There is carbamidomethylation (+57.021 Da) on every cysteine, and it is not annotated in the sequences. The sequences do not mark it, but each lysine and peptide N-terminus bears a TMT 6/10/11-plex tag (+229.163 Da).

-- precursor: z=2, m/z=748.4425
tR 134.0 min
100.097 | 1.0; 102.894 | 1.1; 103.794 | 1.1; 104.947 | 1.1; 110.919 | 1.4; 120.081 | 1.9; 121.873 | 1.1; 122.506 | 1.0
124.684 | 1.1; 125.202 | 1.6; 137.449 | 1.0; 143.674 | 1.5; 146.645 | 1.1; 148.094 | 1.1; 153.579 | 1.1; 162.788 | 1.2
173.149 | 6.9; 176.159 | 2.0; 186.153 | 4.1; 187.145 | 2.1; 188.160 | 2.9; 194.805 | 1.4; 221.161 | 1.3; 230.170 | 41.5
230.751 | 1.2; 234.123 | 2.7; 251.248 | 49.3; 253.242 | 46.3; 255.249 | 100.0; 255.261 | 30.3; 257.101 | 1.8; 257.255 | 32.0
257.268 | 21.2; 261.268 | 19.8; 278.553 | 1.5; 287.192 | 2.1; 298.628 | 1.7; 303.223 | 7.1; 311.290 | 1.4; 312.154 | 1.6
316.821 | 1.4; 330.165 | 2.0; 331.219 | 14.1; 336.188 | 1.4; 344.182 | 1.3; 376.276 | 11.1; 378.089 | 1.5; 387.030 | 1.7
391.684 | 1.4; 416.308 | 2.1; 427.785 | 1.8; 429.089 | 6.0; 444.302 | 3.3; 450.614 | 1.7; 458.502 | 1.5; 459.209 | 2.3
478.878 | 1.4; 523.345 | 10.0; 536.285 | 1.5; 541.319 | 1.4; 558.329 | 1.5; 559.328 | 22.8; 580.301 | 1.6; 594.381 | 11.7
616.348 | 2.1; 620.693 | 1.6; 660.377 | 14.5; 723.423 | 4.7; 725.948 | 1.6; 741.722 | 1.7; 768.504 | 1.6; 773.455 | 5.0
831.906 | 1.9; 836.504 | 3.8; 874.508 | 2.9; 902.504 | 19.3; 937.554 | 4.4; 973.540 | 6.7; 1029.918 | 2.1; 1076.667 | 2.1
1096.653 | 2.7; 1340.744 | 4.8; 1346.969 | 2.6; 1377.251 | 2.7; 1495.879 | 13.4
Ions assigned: 376.28 y1 +K, 523.35 y2 +F, 594.38 y3 +A, 723.42 y4 +E, 836.50 y5 +L, 937.55 y6 +T, 331.22 b1 +T, 444.30 b2 +L, 559.33 b3 +D, 660.38 b4 +T, 773.46 b5 +L, 902.50 b6 +E, 973.54 b7 +A, 541.32 b3-H2O, 303.22 a1, 416.31 a2, 874.51 a6, 1495.88 parent, 312.15 int LDT-H2O, 330.17 int LDT, 344.18 int TLE, 459.21 int DTLE, 120.08 F immonium, 230.17 whole tag
Candidate: TLDTLEAFK
Confidence in the match: very high, 99%
Theoretical neutral mass: 1494.8699 Da
From protein: 2',3'-cyclic-nucleotide 3'-phosphodiesterase (A0A3Q2DYE9)
Location: 501-509
Protein's organism: Cyprinodon variegatus
Residues whose order the peaks leave open: none

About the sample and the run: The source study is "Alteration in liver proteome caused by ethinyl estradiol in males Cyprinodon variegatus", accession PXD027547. Biological source: Cyprinodon variegatus. Recorded for this sample: run type: fraction series; material: liver; sex: male; TMT mix: 5 ethinyl estradiol 100 ng/L pools and 5 solvent control (DMSO) pools; time: 7 days exposure. The protease used was trypsin. Measurements were performed with LTQ Orbitrap Elite as the instrument.